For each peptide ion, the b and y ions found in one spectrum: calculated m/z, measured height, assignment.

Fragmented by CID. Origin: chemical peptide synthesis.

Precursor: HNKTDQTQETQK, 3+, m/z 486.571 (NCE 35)
660.823 | 100% y11^2+
477.225 | 87% b8^2+
505.262 | 59% y4
734.368 | 40% y6
298.643 | 39% b5^2+
656.300 | 37% b11^2+
596.279 | 31% b5
376.219 | 30% y3
633.320 | 24% y5
252.109 | 22% b2
862.427 | 19% y7
541.747 | 17% b9^2+
431.717 | 16% y7^2+
603.802 | 15% y10^2+
367.688 | 14% y6^2+
592.271 | 12% b10^2+
147.113 | 9% y1
1078.501 | 9% y9
275.171 | 7% y2
241.130 | 6% b4^2+
977.453 | 6% y8
253.134 | 4% y4^2+
724.337 | 4% b6
825.385 | 3% b7

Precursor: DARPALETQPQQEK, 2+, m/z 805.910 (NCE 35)
748.397 | 100% y13^2+
982.495 | 41% b9
629.325 | 27% y5
1268.648 | 12% y11
1207.607 | 10% b11
753.389 | 9% b7
858.432 | 7% y7
1464.708 | 6% b13
1335.665 | 6% b12
343.172 | 4% b3
624.346 | 4% b6
854.437 | 4% b8
987.474 | 4% y8
712.878 | 3% y12^2+
732.857 | 3% b13^2+
668.336 | 2% b12^2+
634.828 | 1% y11^2+
1079.548 | 1% b10
404.214 | 1% y3
1100.558 | 1% y9
276.155 | 1% y2
511.262 | 1% b5
757.384 | 1% y6
540.278 | 1% b10^2+
532.273 | 1% y4
1171.595 | 1% y10
604.307 | 1% b11^2+
494.241 | 1% y8^2+
586.301 | 1% y10^2+
440.225 | 1% b4
377.198 | 1% b7^2+
1424.749 | 1% y12

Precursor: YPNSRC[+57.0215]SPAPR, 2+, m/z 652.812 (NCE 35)
1033.452 | 100% b9
687.324 | 60% y6
440.262 | 47% y4
571.280 | 38% y10^2+
527.294 | 35% y5
465.732 | 30% y8^2+
522.754 | 27% y9^2+
618.299 | 26% b5
1130.505 | 26% b10
272.172 | 20% y2
865.362 | 17% b7
778.330 | 13% b6
261.123 | 10% b2
462.198 | 9% b4
565.756 | 7% b10^2+
517.230 | 6% b9^2+
930.457 | 6% y8
343.209 | 5% y3
422.216 | 4% y7^2+
433.185 | 4% b7^2+
1044.500 | 3% y9
843.425 | 3% y7
375.166 | 3% b3
481.711 | 3% b8^2+
1141.553 | 2% y10
962.415 | 2% b8
264.150 | 2% y5^2+
344.166 | 1% y6^2+

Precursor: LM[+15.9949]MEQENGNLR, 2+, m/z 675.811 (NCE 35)
1090.495 | 100% y9
830.411 | 43% y7
702.353 | 33% y6
573.310 | 30% y5
959.454 | 29% y8
261.127 | 22% b2
459.267 | 21% y4
521.210 | 18% b4
619.269 | 16% y10^2+
649.268 | 14% b5
892.354 | 12% b7
778.311 | 12% b6
392.167 | 11% b3
1176.502 | 9% b10
288.203 | 9% y2
545.751 | 7% y9^2+
402.246 | 5% y3
1063.418 | 4% b9
480.231 | 4% y8^2+
949.375 | 3% b8
1237.530 | 1% y10
287.159 | 1% y5^2+

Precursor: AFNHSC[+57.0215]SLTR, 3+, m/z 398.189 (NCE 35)
487.727 | 100% y8^2+
362.176 | 43% y6^2+
561.261 | 14% y9^2+
389.251 | 11% y3
476.283 | 11% y4
219.113 | 9% b2
359.142 | 7% b6^2+
276.167 | 7% y2
430.706 | 5% y7^2+
470.215 | 3% b4
459.200 | 2% b8^2+
557.247 | 1% b5
723.345 | 1% y6
333.156 | 1% b3
175.119 | 1% y1
195.129 | 1% y3^2+
804.309 | 1% b7
279.127 | 1% b5^2+
318.660 | 1% y5^2+
238.645 | 1% y4^2+
636.313 | 1% y5
717.277 | 1% b6
402.658 | 1% b7^2+
509.724 | 1% b9^2+
917.393 | 1% b8
138.587 | 1% y2^2+

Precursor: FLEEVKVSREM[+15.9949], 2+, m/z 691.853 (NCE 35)
765.392 | 100% y6
637.297 | 89% y5
538.229 | 71% y4
864.461 | 49% y7
618.313 | 45% b5
618.319 | 45% y10^2+
609.330 | 44% b10^2+
561.777 | 43% y9^2+
845.477 | 34% b7
519.245 | 30% b4
993.503 | 21% y8
544.809 | 20% b9^2+
1122.546 | 16% y9
261.160 | 16% b2
390.202 | 14% b3
451.197 | 13% y3
1088.610 | 13% b9
497.255 | 7% y8^2+
432.734 | 7% y7^2+
932.509 | 7% b8
746.408 | 5% b6
1217.652 | 5% b10
295.096 | 3% y2
383.200 | 2% y6^2+
423.242 | 2% b7^2+
1235.630 | 1% y10
319.152 | 1% y5^2+